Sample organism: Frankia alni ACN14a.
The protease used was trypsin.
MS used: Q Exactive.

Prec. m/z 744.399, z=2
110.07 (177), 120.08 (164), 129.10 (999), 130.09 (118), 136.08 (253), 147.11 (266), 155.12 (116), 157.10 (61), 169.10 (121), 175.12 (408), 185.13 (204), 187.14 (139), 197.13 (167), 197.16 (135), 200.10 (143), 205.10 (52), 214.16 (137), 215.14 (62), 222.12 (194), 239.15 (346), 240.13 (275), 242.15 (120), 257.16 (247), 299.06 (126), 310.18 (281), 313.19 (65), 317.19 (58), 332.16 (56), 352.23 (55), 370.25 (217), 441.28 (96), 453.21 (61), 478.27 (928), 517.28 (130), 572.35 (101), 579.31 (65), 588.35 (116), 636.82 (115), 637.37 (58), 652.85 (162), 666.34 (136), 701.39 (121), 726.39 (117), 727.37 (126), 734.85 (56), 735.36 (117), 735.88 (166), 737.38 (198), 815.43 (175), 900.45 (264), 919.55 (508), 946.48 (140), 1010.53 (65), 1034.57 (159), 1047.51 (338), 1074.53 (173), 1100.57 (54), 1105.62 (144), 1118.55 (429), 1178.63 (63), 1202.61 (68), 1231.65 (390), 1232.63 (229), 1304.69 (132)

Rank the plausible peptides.
KQIAFYASTPAYK 0.99

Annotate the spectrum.
120.08 = Imm-F, 129.10 = y1-H2O, 130.09 = y1-NH3, 136.08 = Imm-Y, 147.11 = y1, 169.10 = internal PA, 185.13 = internal IA, 214.16 = internal QI-CO, 239.15 = b2-H2O, 240.13 = b2-NH3, 242.15 = internal QI, 257.16 = b2, 310.18 = y2, 313.19 = internal QIA, 332.16 = internal PAY, 352.23 = b3-H2O, 370.25 = b3, 441.28 = b4, 453.21 = internal AFYA, 478.27 = y4, 579.31 = y5, 588.35 = b5, 666.34 = y6, 735.88 = parent-NH3 2+, 737.38 = y7, 900.45 = y8, 1010.53 = b9, 1047.51 = y9, 1118.55 = y10, 1178.63 = b11, 1231.65 = y11

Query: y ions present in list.
y1, y2, y4, y5, y6, y7, y8, y9, y10 and y11.